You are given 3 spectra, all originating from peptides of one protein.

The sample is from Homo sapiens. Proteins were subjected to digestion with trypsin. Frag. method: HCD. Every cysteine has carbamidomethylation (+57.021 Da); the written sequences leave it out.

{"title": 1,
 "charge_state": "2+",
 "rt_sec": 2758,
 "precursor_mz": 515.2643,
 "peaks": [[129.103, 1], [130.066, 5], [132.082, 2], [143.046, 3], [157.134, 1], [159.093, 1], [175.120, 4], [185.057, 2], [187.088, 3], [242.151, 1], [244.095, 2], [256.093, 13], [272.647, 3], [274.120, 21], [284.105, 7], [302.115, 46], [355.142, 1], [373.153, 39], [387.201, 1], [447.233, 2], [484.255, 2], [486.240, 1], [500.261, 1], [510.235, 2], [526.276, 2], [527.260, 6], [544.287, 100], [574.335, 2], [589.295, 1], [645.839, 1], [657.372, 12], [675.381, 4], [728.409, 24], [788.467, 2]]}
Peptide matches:
1. DWAIPGTNR, probability 99%
Fragment annotation: W immonium at 159.093, y1 at 175.120, y5++ at 272.647, a2 at 274.120, b2-H2O at 284.105, b2 at 302.115, b3-H2O at 355.142, b3 at 373.153, y4 at 447.233, b4 at 486.240, y5-H2O at 526.276, y5-NH3 at 527.260, y5 at 544.287, y6 at 657.372, y7 at 728.409

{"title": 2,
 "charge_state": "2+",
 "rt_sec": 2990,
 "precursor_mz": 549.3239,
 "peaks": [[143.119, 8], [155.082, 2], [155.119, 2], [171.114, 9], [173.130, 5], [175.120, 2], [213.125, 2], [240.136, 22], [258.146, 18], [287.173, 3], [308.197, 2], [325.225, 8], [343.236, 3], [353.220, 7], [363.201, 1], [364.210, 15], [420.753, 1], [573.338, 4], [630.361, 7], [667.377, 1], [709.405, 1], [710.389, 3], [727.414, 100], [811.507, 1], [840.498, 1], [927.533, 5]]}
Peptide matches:
1. GLSIPGPLTSR, probability 99%
Fragment annotation: a2 at 143.119, internal PG at 155.082, b2 at 171.114, y1 at 175.120, b3-H2O at 240.136, b3 at 258.146, y5++ at 287.173, b4-H2O at 353.220, y3 at 363.201, y7++ at 364.210, y8++ at 420.753, y5 at 573.338, y6 at 630.361, y7-H2O at 709.405, y7-NH3 at 710.389, y7 at 727.414, y8 at 840.498, y9 at 927.533

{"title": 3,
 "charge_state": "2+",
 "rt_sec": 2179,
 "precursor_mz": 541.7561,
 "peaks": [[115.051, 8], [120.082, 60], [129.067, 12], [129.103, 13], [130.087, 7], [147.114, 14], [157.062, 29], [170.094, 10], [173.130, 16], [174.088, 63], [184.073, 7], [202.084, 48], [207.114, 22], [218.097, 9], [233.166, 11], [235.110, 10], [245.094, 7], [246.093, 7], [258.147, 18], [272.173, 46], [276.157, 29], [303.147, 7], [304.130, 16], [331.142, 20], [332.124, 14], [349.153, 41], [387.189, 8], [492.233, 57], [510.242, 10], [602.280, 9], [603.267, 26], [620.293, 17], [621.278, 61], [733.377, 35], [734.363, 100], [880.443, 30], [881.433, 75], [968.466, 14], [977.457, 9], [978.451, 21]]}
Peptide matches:
1. NSFLQ(+0.98)SEEK, probability 98%
Fragment annotation: F immonium at 120.082, y1-H2O at 129.103, y1-NH3 at 130.087, y1 at 147.114, a2 at 174.088, b2-H2O at 184.073, b2 at 202.084, internal SF-CO at 207.114, internal SF at 235.110, y2-H2O at 258.147, y2 at 276.157, b3-H2O at 331.142, b3-NH3 at 332.124, b3 at 349.153, y3-H2O at 387.189, y4 at 492.233, y5-H2O at 603.267, y5 at 621.278, y6 at 734.363, y7 at 881.433, y8 at 968.466

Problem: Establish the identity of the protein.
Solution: Uncharacterized protein C16orf46 (C16orf46, Q6P387).

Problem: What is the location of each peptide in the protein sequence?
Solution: DWAIPGTNR (174-182), GLSIPGPLTSR (196-206), NSFLQSEEK (231-239).

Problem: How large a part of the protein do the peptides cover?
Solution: They cover 7% of the protein, 29 of its 395 residues.